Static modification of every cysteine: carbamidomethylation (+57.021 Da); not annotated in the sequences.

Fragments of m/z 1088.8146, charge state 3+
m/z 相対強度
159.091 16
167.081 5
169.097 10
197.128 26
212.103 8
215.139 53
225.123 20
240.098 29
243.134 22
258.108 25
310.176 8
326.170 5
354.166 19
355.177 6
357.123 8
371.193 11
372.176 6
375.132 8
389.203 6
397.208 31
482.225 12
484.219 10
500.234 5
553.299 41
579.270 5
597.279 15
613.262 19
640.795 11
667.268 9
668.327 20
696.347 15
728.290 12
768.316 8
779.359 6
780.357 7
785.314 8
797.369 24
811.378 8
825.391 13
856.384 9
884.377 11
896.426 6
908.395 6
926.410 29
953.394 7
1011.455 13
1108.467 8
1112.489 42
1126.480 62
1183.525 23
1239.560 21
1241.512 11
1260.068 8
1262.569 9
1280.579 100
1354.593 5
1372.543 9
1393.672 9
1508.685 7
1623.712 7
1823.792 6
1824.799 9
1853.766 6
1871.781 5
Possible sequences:
* ELEQMDPNFTHVEADDIPAWEEDGVSYK [99%]
Chemical formula: C143H206N34O52S
Precursor mass error: -0.7 ppm
Explained intensity: 73%
From protein: Pirin domain protein (Fjoh_3490, A5FE66)
Position in protein: 128-155
Observed mass: 3263.422 Da
Residues the ladder does not order: E1-L2, M5-D6, P7-V12, E13-A14, G24-V25, Y27-K28
What each peak is:
ion	m/z
y11	1280.58
a2	215.14
y9	1112.49
y5	553.30
y3	397.21
y8	926.41
int(EQ-H2O)	240.10
int(EQ)	258.11
y7	797.37
y10	1183.53
b2	243.13
y6	668.33
b2-H2O	225.12
b5-H2O	613.26
b3-H2O	354.17
immonium W	159.09
int(PNFTH)	597.28
int(PNFTHV)	696.35
b6-H2O	728.29
b4-H2O	482.23
y11++	640.80
int(LEQ)	371.19
int(PAWE)	484.22
int(PA)	169.10
y16 isotope	1824.80
y11-H2O	1262.57
y12	1393.67
y22++	1260.07
int(PN)	212.10
y2	310.18
int(QMD)	375.13
y13	1508.69
y14	1623.71
y7-H2O	779.36
int(PAW)	355.18
y16	1823.79
y8-H2O	908.40
b3	372.18
b16-H2O	1853.77
b4	500.23
b16	1871.78
int(DIP)	326.17

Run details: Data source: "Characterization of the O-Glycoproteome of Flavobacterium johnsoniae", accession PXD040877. organism=Flavobacterium johnsoniae UW101. Experimental condition: strain: UW101; extract: SDS-PAGE gel bands, trypsin digest. Digestion protease: trypsin. The instrument used was Orbitrap Fusion Lumos.